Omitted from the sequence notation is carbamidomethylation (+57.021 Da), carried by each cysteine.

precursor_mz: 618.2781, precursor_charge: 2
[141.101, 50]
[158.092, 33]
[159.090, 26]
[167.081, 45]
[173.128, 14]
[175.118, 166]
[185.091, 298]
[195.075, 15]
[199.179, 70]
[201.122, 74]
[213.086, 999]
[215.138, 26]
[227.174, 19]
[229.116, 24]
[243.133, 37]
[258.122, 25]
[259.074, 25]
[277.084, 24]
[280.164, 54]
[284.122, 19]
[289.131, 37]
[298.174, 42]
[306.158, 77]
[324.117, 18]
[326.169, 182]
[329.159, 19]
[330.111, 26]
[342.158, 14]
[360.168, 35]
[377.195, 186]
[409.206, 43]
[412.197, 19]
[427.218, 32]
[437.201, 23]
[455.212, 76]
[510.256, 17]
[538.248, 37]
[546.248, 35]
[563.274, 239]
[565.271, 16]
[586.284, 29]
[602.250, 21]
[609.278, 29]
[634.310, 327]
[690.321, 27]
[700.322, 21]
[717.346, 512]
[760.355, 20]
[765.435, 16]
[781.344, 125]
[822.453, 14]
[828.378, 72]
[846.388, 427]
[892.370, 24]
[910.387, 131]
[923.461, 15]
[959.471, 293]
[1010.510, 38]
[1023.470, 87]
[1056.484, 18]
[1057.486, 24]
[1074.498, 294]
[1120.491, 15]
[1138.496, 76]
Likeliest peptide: PDIEM(ox)AWAMR 0.99
Modified residues: oxidation on M5
Molecular formula: C53H82N14O16S2
Monoisotopic mass: 1234.5475 Da
Precursor error: -4.7 ppm
Intensity explained: 88%
Backbone bonds with an ion: 9 of 9
From protein: Protein PBDC1 (PBDC1, Q9BVG4)
Observed mass: 1234.542 Da
Order taken from the database: none
Matched peaks:
y1-NH3+: 158.092
imm(W): 159.090
y1+: 175.118
a2+: 185.091
b2-H2O+: 195.075
DI-CO internal: 201.122
b2+: 213.086
IE-CO internal: 215.138
DI internal: 229.116
IE internal: 243.133
AW internal: 258.122
EM(ox)-H2O internal: 259.074
EM(ox) internal: 277.084
y2-NH3+: 289.131
a3+: 298.174
y2+: 306.158
b3+: 326.169
AWA internal: 329.159
y3-NH3+: 360.168
y3+: 377.195
a4+: 427.218
b4-H2O+: 437.201
b4+: 455.212
b5-CH4SO+: 538.248
y4-NH3+: 546.248
y4+: 563.274
b5+: 602.250
parent-H2O++: 609.278
y5+: 634.310
y6-CH4SO+: 717.346
y6+: 781.344
y7-CH4SO+: 846.388
y7-H2O+: 892.370
y7+: 910.387
y8-CH4SO+: 959.471
y8+: 1023.470
y9-CH4SO+: 1074.498
y9-H2O+: 1120.491
y9+: 1138.496

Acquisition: Taxonomy: Homo sapiens. Fragmented by HCD.